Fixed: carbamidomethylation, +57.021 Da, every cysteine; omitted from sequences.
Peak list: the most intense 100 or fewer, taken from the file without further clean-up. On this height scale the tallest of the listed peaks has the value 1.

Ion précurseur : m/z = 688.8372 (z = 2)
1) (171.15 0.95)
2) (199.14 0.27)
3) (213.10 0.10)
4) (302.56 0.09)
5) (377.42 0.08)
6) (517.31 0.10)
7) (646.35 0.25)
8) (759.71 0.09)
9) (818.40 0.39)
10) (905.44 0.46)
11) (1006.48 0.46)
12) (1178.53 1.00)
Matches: {"VVGDTSGDEGTLAR": "90%"}
Chemical formula: C55H93N17O24 | Error: +1.4 ppm | Matched intensity: 91% | Cleavages seen: 6 of 13 | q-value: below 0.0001 | Protein: Ribosome small subunit-dependent GTPase A (rsgA, A0ACD4B227) | Neutral mass: 1375.660 Da | Residues the ladder does not order: G3-D4, G7-D8, G10-R14
Annotated peaks: 1178.53: y12+ | 171.15: a2+ | 1006.48: y10+ | 905.44: y9+ | 818.40: y8+ | 199.14: b2+ | 646.35: y6+ | 517.31: y5+

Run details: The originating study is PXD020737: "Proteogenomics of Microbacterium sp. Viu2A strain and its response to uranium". The analysed material came from Microbacterium sp. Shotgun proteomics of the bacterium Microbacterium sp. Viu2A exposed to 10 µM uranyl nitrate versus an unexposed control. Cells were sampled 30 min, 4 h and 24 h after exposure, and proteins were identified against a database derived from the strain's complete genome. The sample: strain: Viu2A. Proteolysis: trypsin. What were the spectra measured on? Q Exactive HF.